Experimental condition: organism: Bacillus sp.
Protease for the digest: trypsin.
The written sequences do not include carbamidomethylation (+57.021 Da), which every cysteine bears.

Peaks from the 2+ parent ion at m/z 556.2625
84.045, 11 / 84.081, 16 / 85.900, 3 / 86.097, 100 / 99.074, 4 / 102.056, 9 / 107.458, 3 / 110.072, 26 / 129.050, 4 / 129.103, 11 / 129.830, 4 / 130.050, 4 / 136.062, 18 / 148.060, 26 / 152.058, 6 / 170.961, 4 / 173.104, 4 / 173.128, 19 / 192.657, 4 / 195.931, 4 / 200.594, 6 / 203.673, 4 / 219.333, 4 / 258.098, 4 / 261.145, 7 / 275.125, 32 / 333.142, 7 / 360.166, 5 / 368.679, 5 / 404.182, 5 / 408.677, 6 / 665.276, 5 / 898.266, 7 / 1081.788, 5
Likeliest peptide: HHFENVSIE [99%]
Elemental formula: C49H70N14O16
Calculated monoisotopic mass: 1110.5094 Da
Precursor error: +0.9 ppm
Matched intensity: 61%
Bonds covered: 4 of 8
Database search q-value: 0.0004
Precursor neutral mass: 1110.510 Da
Order not shown by the fragments: F3-N5, V6-S7
Interpreted peaks: 86.097 [L/I immonium], 275.125 [b2], 148.060 [y1], 110.072 [H immonium], 84.045 [E-H2O immonium], 102.056 [E immonium], 333.142 [b5++], 261.145 [y2], 404.182 [b3-H2O], 665.276 [b5], 130.050 [y1-H2O]